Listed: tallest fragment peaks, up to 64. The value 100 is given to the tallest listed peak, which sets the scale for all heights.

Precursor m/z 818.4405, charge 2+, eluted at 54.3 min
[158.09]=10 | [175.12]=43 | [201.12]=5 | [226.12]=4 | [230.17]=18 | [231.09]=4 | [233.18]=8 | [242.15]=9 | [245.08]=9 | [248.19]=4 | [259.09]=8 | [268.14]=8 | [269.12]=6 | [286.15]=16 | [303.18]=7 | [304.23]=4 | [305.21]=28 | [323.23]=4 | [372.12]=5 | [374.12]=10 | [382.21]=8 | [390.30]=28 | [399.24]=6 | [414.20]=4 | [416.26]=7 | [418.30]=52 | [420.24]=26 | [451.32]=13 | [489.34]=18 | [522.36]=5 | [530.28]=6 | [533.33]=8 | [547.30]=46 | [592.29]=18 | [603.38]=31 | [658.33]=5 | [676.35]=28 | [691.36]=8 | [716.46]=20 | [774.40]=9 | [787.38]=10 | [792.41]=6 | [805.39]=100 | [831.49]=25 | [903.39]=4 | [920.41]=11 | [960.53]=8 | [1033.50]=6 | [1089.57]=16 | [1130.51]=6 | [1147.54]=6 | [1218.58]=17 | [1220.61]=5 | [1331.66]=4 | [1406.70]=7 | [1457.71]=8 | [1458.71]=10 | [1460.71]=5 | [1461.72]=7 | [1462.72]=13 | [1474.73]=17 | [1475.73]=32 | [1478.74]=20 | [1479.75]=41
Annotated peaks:
175.12	y1+ +R
303.18	y2+ +Q
416.26	y3+ +L
547.30	y4+ +M
676.35	y5+ +E
805.39	y6+ +E
920.41	y7+ +D
1033.50	y8+ +I
1147.54	y9+ +N
1218.58	y10+ +A
418.30	b1+ +[TMTpro]-L
489.34	b2+ +A
603.38	b3+ +N
716.46	b4+ +I
831.49	b5+ +D
960.53	b6+ +E
1089.57	b7+ +E
1220.61	b8+ +M
158.09	y1-NH3+
286.15	y2-NH3+
399.24	y3-NH3+
530.28	y4-NH3+
658.33	y5-H2O+
787.38	y6-H2O+
903.39	y7-NH3+
1130.51	y9-NH3+
390.30	a1+
242.15	LQ internal
245.08	DE internal
259.09	EE internal
374.12	DEE internal
414.20	ANID internal
305.21	cleaved tag
Peptide: [TMTpro]-LANIDEEMLQR [99%]
Calculated monoisotopic mass: 1634.8622 Da; Precursor mass error: +2.6 ppm; Explained intensity: 65%; Cleavages seen: 10 of 10; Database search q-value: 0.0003; Observed mass: 1634.866 Da; Order not fixed by the main ion series: none

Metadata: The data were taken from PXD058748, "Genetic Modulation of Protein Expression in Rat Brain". The sample comes from Rattus norvegicus. Sample conditions: material: whole brain. Proteolysis was carried out with trypsin. Mass spectrometer Orbitrap Fusion, fragmentation HCD.